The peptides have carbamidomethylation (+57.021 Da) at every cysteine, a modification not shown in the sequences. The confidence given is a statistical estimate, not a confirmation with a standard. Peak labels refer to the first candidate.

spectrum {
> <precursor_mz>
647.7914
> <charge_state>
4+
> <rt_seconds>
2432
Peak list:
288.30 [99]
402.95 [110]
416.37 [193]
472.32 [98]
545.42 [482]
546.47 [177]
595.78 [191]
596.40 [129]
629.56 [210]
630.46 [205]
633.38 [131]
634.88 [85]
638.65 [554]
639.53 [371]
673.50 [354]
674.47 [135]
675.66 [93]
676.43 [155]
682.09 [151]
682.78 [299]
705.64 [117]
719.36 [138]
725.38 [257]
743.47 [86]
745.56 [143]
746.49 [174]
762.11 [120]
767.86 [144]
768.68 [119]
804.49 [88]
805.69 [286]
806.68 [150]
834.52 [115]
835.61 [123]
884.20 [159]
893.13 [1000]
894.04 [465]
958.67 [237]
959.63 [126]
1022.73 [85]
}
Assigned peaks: {"y2": 288.30, "y6^2": 402.95, "y3": 416.37, "y4": 545.42, "y4 M+1": 546.47, "y5": 673.50, "y5 M+1": 674.47, "b19^3": 725.38, "y6": 804.49, "b21^3": 805.69, "b15^2": 835.61, "b16-H2O^2": 884.20, "b16^2": 893.13, "b17^2": 958.67, "b18^2": 1022.73}
ID: LMKDNKDTFGEMSDGDMQEQLR 99%
Mods: none; Elemental formula: C105H170N30O40S3; Calculated mass: 2587.1353 Da; Bonds covered: 7 of 21; From protein: Matrix remodeling associated 7 (Mxra7, A0A8I6GB26); Order not fixed by the main ion series: L1-G15

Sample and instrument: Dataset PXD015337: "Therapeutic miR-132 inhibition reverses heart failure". The sample material stems from Rattus norvegicus. Conditions of this sample: material: neonatal rat cardiomyocytes, membrane protein fraction. The enzyme used for digestion was trypsin. MS/MS acquired on Orbitrap Fusion Lumos. Expect fragment mass errors of up to 0.5 m/z.